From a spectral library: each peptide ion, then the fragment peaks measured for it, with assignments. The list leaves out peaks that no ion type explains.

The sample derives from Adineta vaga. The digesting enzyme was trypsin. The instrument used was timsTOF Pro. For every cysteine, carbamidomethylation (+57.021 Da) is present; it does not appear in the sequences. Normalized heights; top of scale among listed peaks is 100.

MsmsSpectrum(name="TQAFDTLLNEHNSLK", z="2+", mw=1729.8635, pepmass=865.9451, ions=[
    (301.151,42,"b3"),
    (347.174,11,"QAF internal"),
    (420.228,21,"a4"),
    (443.250,14,"DTLL internal"),
    (448.218,19,"b4"),
    (461.273,50,"y4"),
    (545.237,12,"b5-H2O"),
    (563.244,32,"b5"),
    (598.333,49,"y5"),
    (646.284,17,"b6-H2O"),
    (664.298,26,"b6"),
    (715.869,32,"y12^2"),
    (727.372,47,"y6"),
    (749.388,18,"a7"),
    (751.387,74,"y13^2"),
    (759.361,23,"b7-H2O"),
    (777.381,11,"b7"),
    (806.407,10,"y14-H2O^2"),
    (815.424,25,"y14^2"),
    (841.416,86,"y7"),
    (856.936,53,"precursor-H2O^2"),
    (954.495,100,"y8"),
    (1004.502,14,"b9"),
    (1067.580,19,"y9"),
    (1068.589,21,"y9 M+1"),
    (1168.638,37,"y10"),
    (1283.651,34,"y11"),
    (1430.735,10,"y12"),
    (1501.761,13,"y13")
])
Confidence: 0.99

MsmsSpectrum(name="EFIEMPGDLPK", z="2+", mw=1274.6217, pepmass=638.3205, ions=[
    (243.133,5,"IE internal"),
    (244.167,2,"y2"),
    (249.122,18,"a2"),
    (270.107,10,"PGD internal"),
    (277.119,12,"b2"),
    (372.193,16,"b3-H2O"),
    (383.193,11,"PGDL internal"),
    (390.207,6,"b3"),
    (480.247,4,"PGDLP internal"),
    (501.237,14,"b4-H2O"),
    (519.248,9,"b4"),
    (529.299,9,"y5"),
    (565.284,3,"y10-NH3^2"),
    (608.341,7,"y6-H2O"),
    (626.352,100,"y6"),
    (650.289,3,"b5"),
    (757.392,48,"y7"),
    (868.427,6,"y8-H2O"),
    (886.434,56,"y8"),
    (999.521,18,"y9"),
    (1000.520,18,"y9 M+1")
])
Confidence: 0.99

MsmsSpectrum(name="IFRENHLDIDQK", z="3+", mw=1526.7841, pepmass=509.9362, ions=[
    (257.163,13,"y2-H2O"),
    (258.145,40,"y2-NH3"),
    (275.172,20,"y2"),
    (399.208,17,"b6^2"),
    (417.267,24,"b3"),
    (504.254,17,"b8-H2O^2"),
    (504.265,13,"precursor-NH3^3"),
    (504.750,13,"b8-NH3^2"),
    (513.261,96,"b8^2"),
    (569.807,14,"b9^2"),
    (618.305,25,"y5"),
    (627.317,66,"b10^2"),
    (660.344,46,"b5"),
    (731.391,35,"y6"),
    (797.407,100,"b6")
])
Confidence: 0.99

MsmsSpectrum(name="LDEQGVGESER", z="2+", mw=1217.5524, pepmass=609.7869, ions=[
    (201.125,2,"a2"),
    (229.118,4,"b2"),
    (304.161,2,"y2"),
    (340.148,2,"b3-H2O"),
    (358.160,9,"b3"),
    (373.136,6,"DEQ internal"),
    (374.169,2,"y3-NH3"),
    (391.195,14,"y3"),
    (430.159,4,"DEQG internal"),
    (431.207,2,"y8^2"),
    (431.712,2,"y8^2 M+1"),
    (486.220,5,"b4"),
    (487.216,3,"y9-NH3^2"),
    (502.228,2,"y4-H2O"),
    (520.237,10,"y4"),
    (525.236,2,"b5-H2O"),
    (526.216,3,"b5-NH3"),
    (543.243,9,"b5"),
    (559.248,3,"y5-H2O"),
    (560.233,2,"y5-NH3"),
    (577.258,83,"y5"),
    (601.277,5,"precursor-NH3^2"),
    (614.317,5,"a6"),
    (642.308,2,"b6"),
    (676.328,19,"y6"),
    (699.326,2,"b7"),
    (715.334,4,"y7-H2O"),
    (716.325,2,"y7-NH3"),
    (733.349,100,"y7"),
    (843.398,3,"y8-H2O"),
    (844.380,14,"y8-NH3"),
    (861.406,31,"y8"),
    (972.440,6,"y9-H2O"),
    (990.450,19,"y9"),
    (1087.464,2,"y10-H2O"),
    (1088.455,5,"y10-NH3"),
    (1105.478,20,"y10")
])
Confidence: 0.99